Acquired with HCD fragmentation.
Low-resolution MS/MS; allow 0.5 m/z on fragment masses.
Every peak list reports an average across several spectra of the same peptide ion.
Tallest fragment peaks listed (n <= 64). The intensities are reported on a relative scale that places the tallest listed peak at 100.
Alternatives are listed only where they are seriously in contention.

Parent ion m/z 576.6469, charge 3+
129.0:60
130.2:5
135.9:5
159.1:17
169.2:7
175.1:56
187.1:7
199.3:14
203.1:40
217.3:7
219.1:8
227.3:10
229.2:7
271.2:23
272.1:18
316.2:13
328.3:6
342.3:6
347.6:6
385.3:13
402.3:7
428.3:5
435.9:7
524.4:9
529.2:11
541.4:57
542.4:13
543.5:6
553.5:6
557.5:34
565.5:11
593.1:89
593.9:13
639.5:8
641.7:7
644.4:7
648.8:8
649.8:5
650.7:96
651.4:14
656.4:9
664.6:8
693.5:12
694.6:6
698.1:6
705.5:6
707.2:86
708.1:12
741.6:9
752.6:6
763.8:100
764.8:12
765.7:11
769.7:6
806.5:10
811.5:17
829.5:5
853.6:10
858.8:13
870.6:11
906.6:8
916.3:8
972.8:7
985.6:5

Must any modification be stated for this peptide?
Modifications to report: none.

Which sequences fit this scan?
AMLLDAGWTIDLRPR (very high)

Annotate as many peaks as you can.
175.1 [y1], 272.1 [y2], 428.3 [y3], 541.4 [y4], 271.2 [y4 2+], 656.4 [y5], 385.3 [y6 2+], 870.6 [y7], 435.9 [y7 2+], 529.2 [y8 2+], 557.5 [y9 2+], 593.1 [y10 2+], 707.2 [y12 2+], 763.8 [y13 2+], 203.1 [b2], 316.2 [b3], 524.4 [y4-NH3], 650.7 [y11 2+ or b12 2+], 159.1 [immonium W], 542.4 [y4 isotope]

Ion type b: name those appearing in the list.
b2 and b3.

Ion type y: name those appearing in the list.
y1, y2, y3, y4, y5, y6, y7, y8, y9, y10, y12 and y13.

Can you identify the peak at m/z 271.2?
m/z 271.2 is assigned as y4 2+, that is, the last 4 residues (LRPR), charge 2+.

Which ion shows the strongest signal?
That peak, m/z 763.8, is y13 2+: the last 13 residues (LLDAGWTIDLRPR), charge 2+.